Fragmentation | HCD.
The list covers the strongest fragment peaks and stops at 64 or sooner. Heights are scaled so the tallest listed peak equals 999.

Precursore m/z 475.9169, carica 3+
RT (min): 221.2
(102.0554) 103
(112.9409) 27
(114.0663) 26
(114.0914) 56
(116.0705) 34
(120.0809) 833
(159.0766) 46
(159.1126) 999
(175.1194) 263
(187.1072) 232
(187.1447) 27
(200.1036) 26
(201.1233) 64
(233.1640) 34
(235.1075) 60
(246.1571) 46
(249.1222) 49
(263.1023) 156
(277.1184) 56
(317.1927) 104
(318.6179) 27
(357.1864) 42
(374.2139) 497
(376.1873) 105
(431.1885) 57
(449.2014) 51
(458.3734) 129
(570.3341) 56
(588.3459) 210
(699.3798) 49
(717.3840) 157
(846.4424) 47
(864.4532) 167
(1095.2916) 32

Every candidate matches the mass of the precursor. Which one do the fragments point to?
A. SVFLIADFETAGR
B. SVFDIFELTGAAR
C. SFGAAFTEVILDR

B = SVFDIFELTGAAR.

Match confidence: very strong
Interpreted peaks:
  102.0554 immonium E
  120.0809 immonium F
  159.0766 internal-TG
  159.1126 a2
  175.1194 y1
  187.1072 b2
  200.1036 internal-GAA
  235.1075 internal-FD-CO
  246.1571 y2
  249.1222 internal-FE-CO
  263.1023 internal-FD
  277.1184 internal-FE
  317.1927 y3
  357.1864 y4-NH3
  374.2139 y4
  376.1873 internal-FDI
  431.1885 b4-H2O
  449.2014 b4
  570.3341 y6-H2O
  588.3459 y6
  699.3798 y7-H2O
  717.3840 y7
  846.4424 y8-H2O
  864.4532 y8